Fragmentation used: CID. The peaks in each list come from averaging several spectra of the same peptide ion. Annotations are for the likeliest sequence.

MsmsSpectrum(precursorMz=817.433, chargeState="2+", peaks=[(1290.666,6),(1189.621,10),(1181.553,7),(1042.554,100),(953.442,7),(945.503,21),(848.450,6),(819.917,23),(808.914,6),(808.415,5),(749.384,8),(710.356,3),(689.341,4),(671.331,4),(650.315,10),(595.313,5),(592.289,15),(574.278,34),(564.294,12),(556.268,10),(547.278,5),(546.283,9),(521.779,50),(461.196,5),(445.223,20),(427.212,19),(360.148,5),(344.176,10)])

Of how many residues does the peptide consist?
Length: 15 residues.

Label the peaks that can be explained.
m/z 650.315: y6+
m/z 749.384: y7+
m/z 848.450: y8+
m/z 945.503: y9+
m/z 1042.554: y10+
m/z 521.779: y10++
m/z 1189.621: y11+
m/z 595.313: y11++
m/z 1290.666: y12+
m/z 710.356: y13++
m/z 344.176: b3+
m/z 445.223: b4+
m/z 592.289: b5+
m/z 689.341: b6+
m/z 427.212: b4-H2O+
m/z 574.278: b5-H2O+
m/z 671.331: b6-H2O+
m/z 564.294: a5+
m/z 808.415: parent-H2O++
m/z 808.914: parent-NH3++

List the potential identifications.
TIETFPPVVFAGEAR
Certainty: very high, 99%
Other possibilities: none

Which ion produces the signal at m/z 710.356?
Assignment for m/z 710.356: y13++, i.e. the last 13 residues (ETFPPVVFAGEAR), charge 2+.